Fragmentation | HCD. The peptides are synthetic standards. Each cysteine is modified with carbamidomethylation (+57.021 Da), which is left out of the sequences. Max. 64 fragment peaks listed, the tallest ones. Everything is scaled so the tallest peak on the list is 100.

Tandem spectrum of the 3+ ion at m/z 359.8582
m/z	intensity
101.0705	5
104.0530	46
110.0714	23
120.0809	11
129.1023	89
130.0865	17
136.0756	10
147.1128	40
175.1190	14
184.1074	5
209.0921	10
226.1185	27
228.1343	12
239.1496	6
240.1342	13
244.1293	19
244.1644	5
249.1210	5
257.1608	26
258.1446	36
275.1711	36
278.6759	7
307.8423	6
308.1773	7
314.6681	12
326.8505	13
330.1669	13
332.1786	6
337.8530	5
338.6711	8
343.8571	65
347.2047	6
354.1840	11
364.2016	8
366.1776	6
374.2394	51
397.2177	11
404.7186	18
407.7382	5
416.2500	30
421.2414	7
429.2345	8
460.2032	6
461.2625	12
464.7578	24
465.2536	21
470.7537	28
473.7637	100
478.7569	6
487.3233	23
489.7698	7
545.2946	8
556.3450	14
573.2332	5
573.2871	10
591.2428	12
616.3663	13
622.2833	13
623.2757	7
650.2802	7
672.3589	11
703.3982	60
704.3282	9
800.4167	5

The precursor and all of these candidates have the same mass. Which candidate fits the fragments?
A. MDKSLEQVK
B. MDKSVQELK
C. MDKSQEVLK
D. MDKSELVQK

MDKSELVQK, option D. Matched ions (b and y): 7 for A, 5 for B, 5 for C and 11 for D.

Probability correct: 99%
Peak annotations:
y8++: 473.7637
y1-H2O+: 129.1023
y6+: 703.3982
y3+: 374.2394
M immonium: 104.0530
y1+: 147.1128
y2+: 275.1711
y2-NH3+: 258.1446
y7++: 416.2500
y2-H2O+: 257.1608
y8-H2O++: 464.7578
y4+: 487.3233
y8-NH3++: 465.2536
internal DK: 244.1293
y1-NH3+: 130.0865
y5+: 616.3663
internal SEL: 330.1669
internal VQ: 228.1343
b5+: 591.2428
p-NH3+++: 354.1840
b6+: 704.3282
internal SELV: 429.2345
internal DKSE: 460.2032
y4++: 244.1644
b5-H2O+: 573.2332
y7-NH3++: 407.7382
Q immonium: 101.0705